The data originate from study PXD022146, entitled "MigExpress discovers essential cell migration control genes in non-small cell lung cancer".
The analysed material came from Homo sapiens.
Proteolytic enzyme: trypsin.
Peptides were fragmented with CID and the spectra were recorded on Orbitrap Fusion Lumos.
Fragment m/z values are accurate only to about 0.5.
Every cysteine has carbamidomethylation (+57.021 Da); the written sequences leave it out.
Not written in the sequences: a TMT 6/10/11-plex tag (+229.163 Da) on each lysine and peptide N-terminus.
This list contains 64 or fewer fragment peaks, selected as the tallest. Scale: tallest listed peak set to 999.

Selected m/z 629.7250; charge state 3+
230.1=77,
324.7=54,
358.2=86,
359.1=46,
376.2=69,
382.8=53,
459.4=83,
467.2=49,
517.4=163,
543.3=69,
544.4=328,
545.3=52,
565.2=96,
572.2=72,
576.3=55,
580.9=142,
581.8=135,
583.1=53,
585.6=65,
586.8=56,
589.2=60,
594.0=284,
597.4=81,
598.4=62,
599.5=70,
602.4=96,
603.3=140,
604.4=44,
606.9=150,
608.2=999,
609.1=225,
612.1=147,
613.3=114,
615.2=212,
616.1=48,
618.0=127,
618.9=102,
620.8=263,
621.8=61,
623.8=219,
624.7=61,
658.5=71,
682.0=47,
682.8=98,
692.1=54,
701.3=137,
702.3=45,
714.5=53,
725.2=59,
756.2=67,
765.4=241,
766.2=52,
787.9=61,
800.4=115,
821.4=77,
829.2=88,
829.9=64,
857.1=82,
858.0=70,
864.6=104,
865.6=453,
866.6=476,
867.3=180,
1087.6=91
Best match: QTLEVPQKEK
Confidence: secure
Mods: only the fixed ones; Share of listed intensity explained: 23%; Organism: Homo sapiens; Precursor neutral mass: 1886.153 Da; Order taken from the database: P6-K8
Peak assignments: {"y1": 376.2, "y5": 1087.6, "y6++": 594.0, "y7++": 658.5, "y9++": 765.4, "b1": 358.2, "b2": 459.4, "b3": 572.2, "b4": 701.3, "b5": 800.4, "b8++": 692.1, "a3 or y5++": 544.4, "precursor-H2O+++": 623.8, "b4 M+1": 702.3}